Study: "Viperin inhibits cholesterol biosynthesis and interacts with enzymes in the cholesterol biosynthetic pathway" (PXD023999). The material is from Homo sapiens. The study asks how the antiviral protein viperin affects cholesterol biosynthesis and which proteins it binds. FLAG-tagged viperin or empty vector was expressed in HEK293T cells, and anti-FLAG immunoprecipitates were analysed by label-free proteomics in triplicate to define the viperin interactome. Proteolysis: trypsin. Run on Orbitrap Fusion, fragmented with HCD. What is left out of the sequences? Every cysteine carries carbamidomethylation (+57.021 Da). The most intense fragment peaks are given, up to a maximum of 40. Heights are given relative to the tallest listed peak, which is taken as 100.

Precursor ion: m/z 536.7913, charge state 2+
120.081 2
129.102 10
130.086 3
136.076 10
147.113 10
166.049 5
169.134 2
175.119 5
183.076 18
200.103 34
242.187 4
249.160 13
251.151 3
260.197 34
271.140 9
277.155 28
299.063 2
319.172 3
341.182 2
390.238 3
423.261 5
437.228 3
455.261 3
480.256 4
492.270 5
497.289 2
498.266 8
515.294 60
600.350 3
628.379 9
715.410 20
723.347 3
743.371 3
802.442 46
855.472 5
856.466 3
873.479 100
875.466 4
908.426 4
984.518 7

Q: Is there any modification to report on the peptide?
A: No.

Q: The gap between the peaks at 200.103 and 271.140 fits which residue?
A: gap=71.037; residue=alanine (A); residue mass=71.037

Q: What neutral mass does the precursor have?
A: The calculation (m/z − 1.00728) × 2 returns 1071.568 Da.

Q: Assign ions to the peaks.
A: y1 at 175.119; b2-NH3 at 183.076; b2 at 200.103; b3 at 271.140; y3 at 319.172; int(PVGS) at 341.182; y10-H2O²⁺ at 492.270; y5-NH3 at 498.266; y5 at 515.294; y6 at 628.379; y7 at 715.410; y8 at 802.442; y9-H2O at 855.472; y9 at 873.479; y10-NH3 at 984.518

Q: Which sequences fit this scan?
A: AQASSIPVGSR
Estimated confidence: secure
Other candidates: n/a

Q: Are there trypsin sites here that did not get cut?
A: No, none.

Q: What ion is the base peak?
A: Identity of m/z 873.479: y9 - the last 9 residues (ASSIPVGSR), charge 1+.

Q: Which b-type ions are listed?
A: b2 and b3.